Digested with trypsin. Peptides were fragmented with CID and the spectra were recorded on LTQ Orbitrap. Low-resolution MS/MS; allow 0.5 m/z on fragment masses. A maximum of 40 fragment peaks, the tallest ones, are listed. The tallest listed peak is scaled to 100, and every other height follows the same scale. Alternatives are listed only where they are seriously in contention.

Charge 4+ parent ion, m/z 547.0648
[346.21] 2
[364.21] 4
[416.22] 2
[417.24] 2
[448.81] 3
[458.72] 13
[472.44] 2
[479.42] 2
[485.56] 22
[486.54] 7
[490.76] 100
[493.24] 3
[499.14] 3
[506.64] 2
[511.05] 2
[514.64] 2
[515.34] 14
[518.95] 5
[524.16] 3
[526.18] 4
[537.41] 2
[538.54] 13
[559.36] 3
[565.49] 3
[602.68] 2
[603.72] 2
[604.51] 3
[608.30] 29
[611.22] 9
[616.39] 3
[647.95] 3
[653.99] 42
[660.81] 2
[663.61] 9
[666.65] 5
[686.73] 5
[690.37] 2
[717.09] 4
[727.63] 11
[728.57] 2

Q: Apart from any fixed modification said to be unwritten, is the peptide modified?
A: None.

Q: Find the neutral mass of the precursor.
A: Evaluating 4 × (m/z − 1.00728) gives 2184.230 Da.

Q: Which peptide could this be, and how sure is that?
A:
  LIHFVPRDNIVQHAELRK	99%

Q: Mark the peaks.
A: 416.22 y3 +LRK, 616.39 y5 +AE, 490.76 y8++ +VQH, 604.51 y10++ +NI, 608.30 y15+++, 653.99 y16+++ +H, 364.21 b3 +LIH, 717.09 b12++, 493.24 b4-H2O

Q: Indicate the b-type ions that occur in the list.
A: b3 and b12.

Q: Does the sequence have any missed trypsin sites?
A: The enzyme failed to cut after R7 and R17, giving a count of 2.